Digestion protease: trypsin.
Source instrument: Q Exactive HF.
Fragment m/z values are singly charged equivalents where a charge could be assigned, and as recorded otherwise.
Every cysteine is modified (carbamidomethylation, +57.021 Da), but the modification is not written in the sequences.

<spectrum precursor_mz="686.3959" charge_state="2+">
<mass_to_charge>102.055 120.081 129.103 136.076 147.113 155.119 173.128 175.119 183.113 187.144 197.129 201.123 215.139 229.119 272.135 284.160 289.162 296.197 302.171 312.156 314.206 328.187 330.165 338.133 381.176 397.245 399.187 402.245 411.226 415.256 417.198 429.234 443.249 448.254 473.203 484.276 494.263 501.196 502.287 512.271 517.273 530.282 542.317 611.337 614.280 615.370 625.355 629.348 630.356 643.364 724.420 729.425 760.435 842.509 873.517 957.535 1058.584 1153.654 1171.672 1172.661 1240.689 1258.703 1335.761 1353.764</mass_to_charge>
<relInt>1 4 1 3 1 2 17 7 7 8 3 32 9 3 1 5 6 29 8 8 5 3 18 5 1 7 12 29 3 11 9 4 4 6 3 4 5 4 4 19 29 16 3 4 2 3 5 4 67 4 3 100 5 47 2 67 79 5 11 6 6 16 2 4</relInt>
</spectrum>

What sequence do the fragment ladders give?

The neutral mass of the precursor (m/z 686.3959, 2+) is 1370.777 Da.

y ladder from the C-terminus, baseline water + proton = 19.018:
y1 175.119: +156.101 = R
y2 289.162: +114.043 = N
y3 402.245: +113.083 = L/I
y4 517.273: +115.028 = D
y5 630.356: +113.083 = L/I
y6 729.425: +99.069 = V
y7 842.509: +113.084 = L/I
y8 957.535: +115.026 = D
y9 1058.584: +101.049 = T
y10 1171.672: +113.088 = L/I
y11 1258.703: +87.031 = S
The gap from the last y ion to the whole peptide (MH+) is 113.08, which corresponds to L/I

Stepping through the b ions from the N-terminus, beginning from a proton (1.007):
b2 201.123: +200.116 = perhaps L/I + S, or T + V (order unknown)
b3 314.206: +113.083 = L/I
b4 415.256: +101.050 = T
b5 530.282: +115.026 = D
b6 643.364: +113.082 = L/I

Answer: the peptide is LSLTDIVIDINR, with calculated mass 1370.777 Da. The masses do not tell L from I, so that choice is not read from the ladders.

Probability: 99%
Peak identities: 175.119 = y1, 289.162 = y2, 402.245 = y3, 517.273 = y4, 630.356 = y5, 729.425 = y6, 842.509 = y7, 957.535 = y8, 1058.584 = y9, 1171.672 = y10, 1258.703 = y11, 201.123 = b2, 314.206 = b3, 415.256 = b4, 530.282 = b5, 643.364 = b6, 272.135 = y2-NH3, 1153.654 = y10-H2O, 1240.689 = y11-H2O, 183.113 = b2-H2O, 296.197 = b3-H2O, 397.245 = b4-H2O, 512.271 = b5-H2O, 625.355 = b6-H2O, 724.420 = b7-H2O, 173.128 = a2, 502.287 = a5, 615.370 = a6, 187.144 = internal-LT-CO, 197.129 = internal-LT-H2O, 215.139 = internal-LT, 229.119 = internal-DI, 284.160 = internal-SLT-H2O, 302.171 = internal-SLT, 312.156 = internal-LTD-H2O, 328.187 = internal-DIV, 330.165 = internal-LTD, 417.198 = internal-SLTD, 429.234 = internal-TDIV, 443.249 = internal-LTDI